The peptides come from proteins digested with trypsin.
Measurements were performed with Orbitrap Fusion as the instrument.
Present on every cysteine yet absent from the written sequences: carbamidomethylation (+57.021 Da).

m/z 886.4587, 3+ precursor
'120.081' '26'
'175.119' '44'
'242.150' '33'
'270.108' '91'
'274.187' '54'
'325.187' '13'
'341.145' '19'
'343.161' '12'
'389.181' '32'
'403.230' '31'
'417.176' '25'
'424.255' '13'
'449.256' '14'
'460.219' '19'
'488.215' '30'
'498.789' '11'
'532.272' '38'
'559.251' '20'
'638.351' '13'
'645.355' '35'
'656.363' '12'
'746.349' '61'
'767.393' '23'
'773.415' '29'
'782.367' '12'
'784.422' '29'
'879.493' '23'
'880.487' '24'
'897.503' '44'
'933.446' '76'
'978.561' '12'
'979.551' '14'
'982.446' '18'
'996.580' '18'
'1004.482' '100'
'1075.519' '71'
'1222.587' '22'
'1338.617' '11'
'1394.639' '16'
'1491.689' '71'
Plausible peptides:
1) LQTVLDNLVVAPGDFAACQLEEVR 99%
Mods: only the fixed ones
Molecular formula: C116H189N31O38S
Matched intensity: 87%
Bond coverage: 16 of 23
Peak assignments:
1004.482 → y8
270.108 → int(PGD)
933.446 → y7
1491.689 → y13
1075.519 → y9
746.349 → y13^2
274.187 → y2
897.503 → b8
175.119 → y1
532.272 → y4
645.355 → y5
242.150 → b2
403.230 → y3
488.215 → int(PGDFA)
784.422 → b7
773.415 → y6
120.081 → imm. F
417.176 → int(PGDF)
879.493 → b8-18
767.393 → b7-17
1222.587 → y10
559.251 → int(PGDFAA)
341.145 → int(APGD)
996.580 → b9
1394.639 → y12
979.551 → b9-17
325.187 → b3-18
424.255 → b4-18
343.161 → int(LDN)
978.561 → b9-18